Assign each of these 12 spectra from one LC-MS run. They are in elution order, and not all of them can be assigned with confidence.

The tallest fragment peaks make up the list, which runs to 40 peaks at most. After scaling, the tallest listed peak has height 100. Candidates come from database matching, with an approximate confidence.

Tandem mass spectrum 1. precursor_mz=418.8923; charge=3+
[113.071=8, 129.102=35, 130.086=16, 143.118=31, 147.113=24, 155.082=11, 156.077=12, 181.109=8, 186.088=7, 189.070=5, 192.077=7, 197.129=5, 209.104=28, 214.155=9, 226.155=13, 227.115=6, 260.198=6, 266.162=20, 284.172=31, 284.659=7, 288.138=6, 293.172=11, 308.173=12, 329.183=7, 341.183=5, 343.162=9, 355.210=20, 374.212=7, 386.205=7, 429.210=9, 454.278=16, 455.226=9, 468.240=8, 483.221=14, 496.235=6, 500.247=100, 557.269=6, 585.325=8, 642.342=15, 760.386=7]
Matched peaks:
| m/z | ion |
|---|---|
| 129.102 | y1-H2O |
| 130.086 | y1-NH3 |
| 147.113 | y1 |
| 181.109 | int AH-CO |
| 189.070 | int GM |
| 197.129 | b2-NH3 |
| 209.104 | int AH |
| 214.155 | b2 |
| 266.162 | y2-H2O |
| 284.172 | y2 |
| 288.138 | int GMV |
| 308.173 | int VAH |
| 329.183 | b3 |
| 355.210 | y3 |
| 386.205 | b4 |
| 429.210 | int K[Methyl]DGN |
| 454.278 | y4 |
| 483.221 | b5-NH3 |
| 500.247 | b5 |
| 585.325 | y5 |
| 642.342 | y6 |
What it could be:
  AK[Methyl]DGNIGMVAHK, probability 0.85

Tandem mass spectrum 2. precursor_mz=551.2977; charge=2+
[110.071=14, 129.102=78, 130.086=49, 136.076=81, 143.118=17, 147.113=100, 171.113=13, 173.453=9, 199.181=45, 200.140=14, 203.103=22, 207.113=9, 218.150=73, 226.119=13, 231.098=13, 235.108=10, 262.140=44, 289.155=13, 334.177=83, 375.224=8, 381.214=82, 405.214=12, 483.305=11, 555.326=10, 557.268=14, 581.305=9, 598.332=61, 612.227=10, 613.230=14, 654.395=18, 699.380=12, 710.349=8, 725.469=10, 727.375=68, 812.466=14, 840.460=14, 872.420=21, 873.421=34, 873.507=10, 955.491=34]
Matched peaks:
| m/z | ion |
|---|---|
| 129.102 | y1-H2O |
| 130.086 | y1-NH3 |
| 147.113 | y1 |
| 262.140 | y2 |
| 375.224 | y3 |
| 483.305 | b4 |
| 581.305 | b5-NH3 |
| 598.332 | b5 |
| 699.380 | a6 |
| 710.349 | b6-NH3 |
| 727.375 | b6 |
| 812.466 | a7 |
| 840.460 | b7 |
| 955.491 | b8 |
What it could be:
  RLVNDELDK, probability 0.99

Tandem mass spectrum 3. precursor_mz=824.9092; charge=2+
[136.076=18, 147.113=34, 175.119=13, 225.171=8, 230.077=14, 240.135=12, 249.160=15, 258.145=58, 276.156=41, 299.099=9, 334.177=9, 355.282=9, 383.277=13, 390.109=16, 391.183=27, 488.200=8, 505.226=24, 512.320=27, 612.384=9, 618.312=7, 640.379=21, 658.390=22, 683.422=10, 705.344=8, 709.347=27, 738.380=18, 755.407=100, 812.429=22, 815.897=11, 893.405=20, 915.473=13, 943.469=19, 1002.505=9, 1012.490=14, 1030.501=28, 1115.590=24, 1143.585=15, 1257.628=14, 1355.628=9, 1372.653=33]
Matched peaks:
| m/z | ion |
|---|---|
| 147.113 | y1 |
| 230.077 | int ND |
| 258.145 | y2-H2O |
| 276.156 | y2 |
| 355.282 | a3 |
| 383.277 | b3 |
| 391.183 | y3 |
| 488.200 | y4-NH3 |
| 505.226 | y4 |
| 512.320 | b4 |
| 612.384 | a5 |
| 618.312 | y5 |
| 640.379 | b5 |
| 705.344 | y6 |
| 738.380 | b6-NH3 |
| 755.407 | b6 |
| 812.429 | b7 |
| 815.897 | parent-NH3²⁺ |
| 893.405 | y8 |
| 915.473 | a8 |
| 943.469 | b8 |
| 1002.505 | a9 |
| 1012.490 | b9-H2O |
| 1030.501 | b9 |
| 1115.590 | a10 |
| 1143.585 | b10 |
| 1257.628 | b11 |
| 1355.628 | b12-NH3 |
| 1372.653 | b12 |
What it could be:
  RLIEQN[Deamidated]GMSLNDEK with an M+1 precursor, probability 0.90

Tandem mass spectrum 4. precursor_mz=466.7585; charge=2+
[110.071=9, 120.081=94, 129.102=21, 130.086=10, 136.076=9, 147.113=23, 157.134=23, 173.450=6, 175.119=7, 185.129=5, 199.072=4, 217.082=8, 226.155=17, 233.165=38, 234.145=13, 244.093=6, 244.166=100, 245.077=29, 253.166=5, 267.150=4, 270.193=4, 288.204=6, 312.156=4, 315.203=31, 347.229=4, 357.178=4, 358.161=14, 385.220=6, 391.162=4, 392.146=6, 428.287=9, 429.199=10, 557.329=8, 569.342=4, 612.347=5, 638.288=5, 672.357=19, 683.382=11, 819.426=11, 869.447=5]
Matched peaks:
| m/z | ion |
|---|---|
| 120.081 | imm F |
| 129.102 | y1-H2O |
| 130.086 | y1-NH3 |
| 147.113 | y1 |
| 157.134 | int IA-CO |
| 185.129 | int IA |
| 217.082 | int N[Deamidated]E-CO |
| 226.155 | y2-H2O |
| 233.165 | a2 |
| 244.166 | y2 |
| 245.077 | int N[Deamidated]E |
| 315.203 | y3 |
| 358.161 | int N[Deamidated]EI |
| 392.146 | int FN[Deamidated]E |
| 428.287 | y4 |
| 429.199 | int N[Deamidated]EIA |
| 557.329 | y5 |
| 672.357 | y6 |
| 819.426 | y7 |
What it could be:
  IFN[Deamidated]EIAPK, probability 0.99

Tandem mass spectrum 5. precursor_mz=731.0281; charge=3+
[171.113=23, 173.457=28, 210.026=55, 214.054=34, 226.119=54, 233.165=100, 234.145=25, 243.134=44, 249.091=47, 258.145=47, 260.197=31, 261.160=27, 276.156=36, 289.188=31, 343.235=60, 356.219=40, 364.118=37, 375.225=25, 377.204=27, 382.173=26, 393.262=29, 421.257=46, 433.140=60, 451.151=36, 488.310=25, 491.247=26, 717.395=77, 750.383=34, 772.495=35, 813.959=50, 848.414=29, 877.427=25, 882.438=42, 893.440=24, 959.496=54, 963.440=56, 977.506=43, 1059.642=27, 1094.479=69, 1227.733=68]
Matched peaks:
| m/z | ion |
|---|---|
| 226.119 | b2-NH3 |
| 258.145 | y2-H2O |
| 276.156 | y2 |
| 377.204 | y3 |
| 491.247 | y4 |
| 882.438 | y7 |
| 893.440 | y16²⁺ |
What it could be:
  KNYGTDK[Methyl]LNSSSPFFNTEK, probability 0.30

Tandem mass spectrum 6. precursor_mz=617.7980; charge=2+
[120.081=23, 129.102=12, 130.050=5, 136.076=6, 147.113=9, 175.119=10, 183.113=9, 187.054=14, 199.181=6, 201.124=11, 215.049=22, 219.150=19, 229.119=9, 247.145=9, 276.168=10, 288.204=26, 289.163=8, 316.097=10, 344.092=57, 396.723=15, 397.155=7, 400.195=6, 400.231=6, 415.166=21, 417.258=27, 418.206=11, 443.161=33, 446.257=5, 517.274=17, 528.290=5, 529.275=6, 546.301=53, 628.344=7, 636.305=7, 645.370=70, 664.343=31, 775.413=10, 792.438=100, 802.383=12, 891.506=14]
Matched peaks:
| m/z | ion |
|---|---|
| 120.081 | imm F |
| 129.102 | y1-H2O |
| 147.113 | y1 |
| 187.054 | a2 |
| 201.124 | int EV-CO |
| 215.049 | b2 |
| 219.150 | int VF-CO |
| 229.119 | int EV |
| 247.145 | int VF |
| 316.097 | a3 |
| 344.092 | b3 |
| 396.723 | y6²⁺ |
| 400.195 | int ENR |
| 400.231 | y3-NH3 |
| 415.166 | a4 |
| 417.258 | y3 |
| 443.161 | b4 |
| 446.257 | y7²⁺ |
| 528.290 | y4-H2O |
| 529.275 | y4-NH3 |
| 546.301 | y4 |
| 628.344 | y5-NH3 |
| 645.370 | y5 |
| 775.413 | y6-NH3 |
| 792.438 | y6 |
| 891.506 | y7 |
What it could be:
  C[Pyro-carbamidomethyl]AEVFVENRK, probability 0.75

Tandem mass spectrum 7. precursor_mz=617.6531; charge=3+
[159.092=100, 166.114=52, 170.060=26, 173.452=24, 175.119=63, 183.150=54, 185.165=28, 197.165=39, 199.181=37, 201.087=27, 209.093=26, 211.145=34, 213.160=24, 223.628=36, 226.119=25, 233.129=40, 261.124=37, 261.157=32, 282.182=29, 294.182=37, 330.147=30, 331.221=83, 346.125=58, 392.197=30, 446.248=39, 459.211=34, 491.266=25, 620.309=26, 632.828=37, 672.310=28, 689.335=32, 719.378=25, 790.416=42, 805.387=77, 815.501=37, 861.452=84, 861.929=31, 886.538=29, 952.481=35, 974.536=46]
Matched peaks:
| m/z | ion |
|---|---|
| 159.092 | imm W |
| 166.114 | y2²⁺ |
| 175.119 | y1 |
| 223.628 | y3²⁺ |
| 331.221 | y2 |
| 346.125 | int TED |
| 446.248 | y3 |
| 459.211 | int ITED |
| 632.828 | y10²⁺ |
| 672.310 | y6-NH3 |
| 689.335 | y6 |
| 805.387 | y13²⁺ |
| 861.929 | y14²⁺ |
What it could be:
  KITEDLYWIGAN[Deamidated]DRR, probability 0.99

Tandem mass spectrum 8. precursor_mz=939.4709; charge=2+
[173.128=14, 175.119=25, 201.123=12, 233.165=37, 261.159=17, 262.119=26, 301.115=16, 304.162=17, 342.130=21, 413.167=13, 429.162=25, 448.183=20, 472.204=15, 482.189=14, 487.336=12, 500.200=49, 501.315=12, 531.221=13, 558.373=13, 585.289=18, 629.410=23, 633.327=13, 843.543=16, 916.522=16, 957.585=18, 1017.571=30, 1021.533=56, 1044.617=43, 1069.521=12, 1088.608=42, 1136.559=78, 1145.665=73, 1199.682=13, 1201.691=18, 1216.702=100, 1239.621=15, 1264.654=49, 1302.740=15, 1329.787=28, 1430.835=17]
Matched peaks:
| m/z | ion |
|---|---|
| 175.119 | y1 |
| 304.162 | y2 |
| 342.130 | int PED |
| 413.167 | int PEDA |
| 429.162 | b4 |
| 472.204 | a5 |
| 482.189 | b5-H2O |
| 500.200 | b5 |
| 633.327 | y5 |
| 1021.533 | y9 |
| 1136.559 | y10 |
| 1264.654 | y11 |
What it could be:
  SPEDAIKN[Deamidated]GFALVTEER with an M+1 precursor, probability 0.80

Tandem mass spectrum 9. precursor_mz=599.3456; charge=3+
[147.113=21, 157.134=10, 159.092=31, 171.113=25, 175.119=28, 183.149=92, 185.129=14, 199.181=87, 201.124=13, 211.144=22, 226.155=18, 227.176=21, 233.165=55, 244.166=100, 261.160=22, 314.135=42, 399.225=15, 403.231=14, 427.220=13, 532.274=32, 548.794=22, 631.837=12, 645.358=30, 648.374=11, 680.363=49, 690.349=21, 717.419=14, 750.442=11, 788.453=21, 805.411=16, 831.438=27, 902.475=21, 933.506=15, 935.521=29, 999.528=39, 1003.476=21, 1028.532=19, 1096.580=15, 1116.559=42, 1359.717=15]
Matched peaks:
| m/z | ion |
|---|---|
| 147.113 | y1 |
| 199.181 | a2 |
| 226.155 | y2-H2O |
| 227.176 | b2 |
| 244.166 | y2 |
| 314.135 | int PTD |
| 427.220 | int IPTD |
| 631.837 | y11²⁺ |
| 680.363 | y12²⁺ |
| 750.442 | b7 |
| 805.411 | y7 |
| 933.506 | y8 |
| 1359.717 | y12 |
What it could be:
  IIPIPTDIKN[Deamidated]DFALPK, probability 0.90

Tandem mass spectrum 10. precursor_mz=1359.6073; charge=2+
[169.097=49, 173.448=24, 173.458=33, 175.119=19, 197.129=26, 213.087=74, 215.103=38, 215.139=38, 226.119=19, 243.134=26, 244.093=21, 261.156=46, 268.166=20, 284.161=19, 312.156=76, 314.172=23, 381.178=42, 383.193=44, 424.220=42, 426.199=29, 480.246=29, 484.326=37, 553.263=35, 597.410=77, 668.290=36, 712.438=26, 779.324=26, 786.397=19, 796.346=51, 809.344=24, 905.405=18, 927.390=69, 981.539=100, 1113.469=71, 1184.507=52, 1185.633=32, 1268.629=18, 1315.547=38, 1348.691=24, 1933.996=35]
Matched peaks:
| m/z | ion |
|---|---|
| 215.103 | b2 |
| 261.156 | y2 |
| 268.166 | int VPA |
| 312.156 | int DVP |
| 314.172 | b3 |
| 381.178 | int PAPD |
| 383.193 | int DVPA |
| 424.220 | y3 |
| 480.246 | int PAPDV |
| 553.263 | y4 |
| 668.290 | y5 |
| 779.324 | y6-NH3 |
| 796.346 | y6 |
| 927.390 | y7 |
| 1113.469 | y8 |
| 1184.507 | y9 |
| 1315.547 | y10 |
What it could be:
  VDVPAPDVN[Ammonia-loss]TNGQIMAWMQDEYNK, probability 0.20
  VDVPAPDVNTN[Ammonia-loss]GQIMAWMQDEYNK, probability 0.15
Positional isomers that this scan does not fully resolve.

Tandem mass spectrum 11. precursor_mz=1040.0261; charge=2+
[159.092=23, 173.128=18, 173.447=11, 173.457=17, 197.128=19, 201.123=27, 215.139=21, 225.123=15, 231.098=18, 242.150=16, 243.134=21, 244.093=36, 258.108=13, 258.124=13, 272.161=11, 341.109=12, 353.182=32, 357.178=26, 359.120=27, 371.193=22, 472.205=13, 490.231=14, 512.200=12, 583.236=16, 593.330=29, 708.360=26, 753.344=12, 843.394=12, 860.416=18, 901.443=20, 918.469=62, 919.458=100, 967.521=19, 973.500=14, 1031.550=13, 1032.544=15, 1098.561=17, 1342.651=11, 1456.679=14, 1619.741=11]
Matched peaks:
| m/z | ion |
|---|---|
| 215.139 | a2 |
| 225.123 | b2-H2O |
| 243.134 | b2 |
| 353.182 | b3-H2O |
| 357.178 | int LQD |
| 359.120 | int QDD |
| 371.193 | b3 |
| 472.205 | int LQDD |
| 583.236 | b5-H2O |
| 593.330 | y5 |
| 753.344 | b7-H2O |
| 901.443 | y8-NH3 |
| 918.469 | y8 |
| 1031.550 | y9 |
What it could be:
  ELQDDLGLYIPNNGFLEK with an M+1 precursor, probability 0.80
  ELQDDLGLYIPNN[Deamidated]GFLEK, probability 0.10
A deamidated peptide is hard to tell from a heavier isotope of the unmodified one.

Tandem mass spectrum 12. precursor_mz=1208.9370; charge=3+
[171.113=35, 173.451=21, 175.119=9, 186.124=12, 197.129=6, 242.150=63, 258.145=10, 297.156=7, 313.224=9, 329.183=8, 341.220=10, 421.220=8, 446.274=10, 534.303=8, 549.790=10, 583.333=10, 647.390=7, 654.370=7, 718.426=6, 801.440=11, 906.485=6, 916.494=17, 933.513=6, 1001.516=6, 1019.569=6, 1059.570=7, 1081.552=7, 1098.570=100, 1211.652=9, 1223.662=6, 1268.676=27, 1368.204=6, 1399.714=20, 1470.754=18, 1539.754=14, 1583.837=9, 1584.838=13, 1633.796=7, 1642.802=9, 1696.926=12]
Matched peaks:
| m/z | ion |
|---|---|
| 171.113 | b2 |
| 175.119 | y1 |
| 186.124 | y3-H2O²⁺ |
| 242.150 | b3 |
| 258.145 | int AVS |
| 313.224 | a4 |
| 341.220 | b4 |
| 421.220 | int PSHV |
| 446.274 | y4 |
| 534.303 | int PSHVL |
| 549.790 | y10²⁺ |
| 583.333 | y5 |
| 647.390 | int PSHVLL |
| 654.370 | y6 |
| 801.440 | y7 |
| 1001.516 | y9 |
| 1081.552 | y10-NH3 |
| 1098.570 | y10 |
| 1211.652 | y11 |
| 1223.662 | y23²⁺ |
| 1268.676 | y12 |
| 1368.204 | y26²⁺ |
| 1399.714 | y13 |
| 1470.754 | y14 |
| 1583.837 | y15 |
| 1584.838 | y15 isotope |
| 1633.796 | y32-H2O²⁺ |
| 1642.802 | y32²⁺ |
| 1696.926 | y16 |
What it could be:
  GIAVSSGSAC[Carbamidomethyl]SSDSLQ[Deamidated]PSHVLLAMGIPAEFAHGTLR, probability 0.30
  GIAVSSGSAC[Carbamidomethyl]SSDSLQPSHVLLAMGIPAEFAHGTLR with an M+1 precursor, probability 0.15
A deamidated peptide is hard to tell from a heavier isotope of the unmodified one.

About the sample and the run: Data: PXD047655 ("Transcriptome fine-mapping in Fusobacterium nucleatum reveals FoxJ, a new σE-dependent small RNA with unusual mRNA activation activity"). Species of origin: Fusobacterium nucleatum subsp. nucleatum ATCC 23726. Gel band excision with in-gel trypsin digestion, or reduction/alkylation, acetone precipitation, Lys-C/trypsin digestion of total protein; nanoLC-MS/MS on Orbitrap Fusion ETD with EASY-nLC 1000; MaxQuant label-free quantification. The protease here was trypsin. Acquired on Orbitrap Fusion with HCD.